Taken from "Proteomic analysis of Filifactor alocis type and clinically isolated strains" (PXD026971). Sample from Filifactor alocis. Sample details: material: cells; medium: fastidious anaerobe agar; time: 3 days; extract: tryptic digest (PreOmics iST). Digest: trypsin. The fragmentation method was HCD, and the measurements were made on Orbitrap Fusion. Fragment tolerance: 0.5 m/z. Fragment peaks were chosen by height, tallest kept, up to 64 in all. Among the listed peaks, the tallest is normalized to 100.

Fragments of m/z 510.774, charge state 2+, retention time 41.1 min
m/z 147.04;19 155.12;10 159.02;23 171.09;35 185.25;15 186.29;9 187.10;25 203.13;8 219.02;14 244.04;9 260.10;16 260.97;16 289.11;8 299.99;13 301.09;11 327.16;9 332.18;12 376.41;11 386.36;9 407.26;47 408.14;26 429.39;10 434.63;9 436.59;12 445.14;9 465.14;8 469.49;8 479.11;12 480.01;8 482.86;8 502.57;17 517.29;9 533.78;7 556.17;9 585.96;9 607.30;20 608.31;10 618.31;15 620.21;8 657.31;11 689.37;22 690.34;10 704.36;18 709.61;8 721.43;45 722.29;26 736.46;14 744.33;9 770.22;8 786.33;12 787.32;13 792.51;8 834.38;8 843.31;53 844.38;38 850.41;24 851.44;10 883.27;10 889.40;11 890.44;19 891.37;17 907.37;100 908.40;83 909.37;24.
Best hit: IGENTVM[+15.9949]LK (confidence 99%)
Mods: oxidation on M7
Chemical formula: C43H77N11O15S
Bonds covered: 7 of 8
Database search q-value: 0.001
Measured neutral mass: 1019.533 Da
Fragment ions:
147.04	y1
171.09	b2
260.10	y2
299.99	b3
407.26	y3
607.30	y5
608.31	y5+i
704.36	y6-NH3
721.43	y6
722.29	y6+i
744.33	b7-NH3
850.41	y7
851.44	y7+i
889.40	y8-H2O
890.44	y8-NH3
907.37	y8